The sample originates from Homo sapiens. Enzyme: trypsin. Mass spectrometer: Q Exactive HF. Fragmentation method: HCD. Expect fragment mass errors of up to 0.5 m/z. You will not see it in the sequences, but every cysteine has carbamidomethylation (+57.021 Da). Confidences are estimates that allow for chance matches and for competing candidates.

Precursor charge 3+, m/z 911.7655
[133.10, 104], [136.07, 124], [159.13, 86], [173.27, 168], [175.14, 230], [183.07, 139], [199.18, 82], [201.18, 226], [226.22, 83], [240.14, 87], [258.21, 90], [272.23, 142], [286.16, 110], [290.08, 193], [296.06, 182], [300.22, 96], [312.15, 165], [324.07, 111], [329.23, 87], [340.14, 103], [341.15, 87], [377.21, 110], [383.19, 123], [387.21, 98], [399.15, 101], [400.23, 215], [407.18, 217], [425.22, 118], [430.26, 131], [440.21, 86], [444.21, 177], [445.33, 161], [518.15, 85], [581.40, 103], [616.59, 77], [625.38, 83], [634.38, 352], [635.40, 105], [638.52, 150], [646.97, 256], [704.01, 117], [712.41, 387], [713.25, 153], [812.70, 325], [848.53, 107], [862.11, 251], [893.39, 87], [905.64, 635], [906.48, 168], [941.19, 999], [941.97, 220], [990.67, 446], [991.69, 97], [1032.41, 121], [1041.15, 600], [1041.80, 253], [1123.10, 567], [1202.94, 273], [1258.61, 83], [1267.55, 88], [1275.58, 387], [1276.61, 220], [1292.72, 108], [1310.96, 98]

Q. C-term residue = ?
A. Arginine, i.e. R.

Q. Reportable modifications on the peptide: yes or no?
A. The answer is no.

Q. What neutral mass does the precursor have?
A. Neutral mass = 3 × (m/z − 1.00728) = 2732.275 Da.

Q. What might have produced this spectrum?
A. LSECYTVASVAEMPQNYRPHPQR
Certainty: 0.99

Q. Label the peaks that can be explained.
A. 136.07 immonium Y | 173.27 a2 | 175.14 y1 | 183.07 b2-H2O | 201.18 b2 | 286.16 y2-NH3 | 312.15 b3-H2O | 383.19 y3-NH3 | 400.23 y3 | 616.59 y5-H2O | 634.38 y5 | 635.40 y5 isotope | 646.97 b12-H2O^2+ or y10^2+ | 712.41 y11^2+ | 812.70 y13^2+ | 862.11 y14^2+ | 905.64 y15^2+ | 941.19 y16^2+ | 990.67 y17^2+ | 1041.15 y18^2+ | 1202.94 y20^2+ | 1267.55 y21^2+ | 1275.58 y10-NH3 | 1276.61 y10-NH3 isotope | 1292.72 y10 | 1310.96 y22^2+